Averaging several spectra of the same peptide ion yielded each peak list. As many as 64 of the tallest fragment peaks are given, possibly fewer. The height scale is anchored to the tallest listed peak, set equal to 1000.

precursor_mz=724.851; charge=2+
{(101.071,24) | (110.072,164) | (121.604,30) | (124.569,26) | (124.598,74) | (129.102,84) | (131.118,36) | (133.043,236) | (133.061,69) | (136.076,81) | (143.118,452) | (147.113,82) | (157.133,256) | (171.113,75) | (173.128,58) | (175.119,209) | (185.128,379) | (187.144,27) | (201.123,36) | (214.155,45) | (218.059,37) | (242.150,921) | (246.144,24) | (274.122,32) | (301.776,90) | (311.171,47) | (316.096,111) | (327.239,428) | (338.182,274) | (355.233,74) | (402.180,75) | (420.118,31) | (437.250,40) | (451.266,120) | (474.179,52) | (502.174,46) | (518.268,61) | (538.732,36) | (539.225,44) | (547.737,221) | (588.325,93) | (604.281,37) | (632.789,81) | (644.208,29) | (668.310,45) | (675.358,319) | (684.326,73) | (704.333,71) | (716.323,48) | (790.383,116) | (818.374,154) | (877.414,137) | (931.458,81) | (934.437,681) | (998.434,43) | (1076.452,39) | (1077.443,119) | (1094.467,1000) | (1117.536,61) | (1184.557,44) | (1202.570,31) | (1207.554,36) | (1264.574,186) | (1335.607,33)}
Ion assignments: 175.12 [y1], 338.18 [y2], 451.27 [y3], 588.33 [y4], 675.36 [y5], 790.38 [y6], 877.41 [y7], 934.44 [y8], 1094.47 [y9], 547.74 [y9^2+], 1207.55 [y10], 604.28 [y10^2+], 1264.57 [y11], 632.79 [y11^2+], 1335.61 [y12], 668.31 [y12^2+], 185.13 [b2], 242.15 [b3], 355.23 [b4], 998.43 [b10], 1076.45 [y9-H2O], 1077.44 [y9-NH3], 538.73 [y9-H2O^2+], 539.23 [y9-NH3^2+], 157.13 [a2], 214.16 [a3], 327.24 [a4], 143.12 [int. GI-CO], 171.11 [int. GI], 218.06 [int. C[+57.0215]G], 274.12 [int. IC[+57.0215]], 402.18 [int. AGIC[+57.0215]], 420.12 [int. C[+57.0215]GSD], 110.07 [immonium H], 133.04 [immonium C(cam)], 136.08 [immonium Y]
Top candidate: LAGIC[+57.0215]GSDSHIYR - high, 99%
Calculated mass: 1447.6878 Da; Explained intensity: 82%; Cleavages seen: 12 of 12; From protein: Starvation-sensing protein RspB (rspB, P38105); Protein positions: 33-45; Stretches of unproven order: none

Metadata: The biological material was derived from Escherichia coli. Fragment ions were generated by HCD.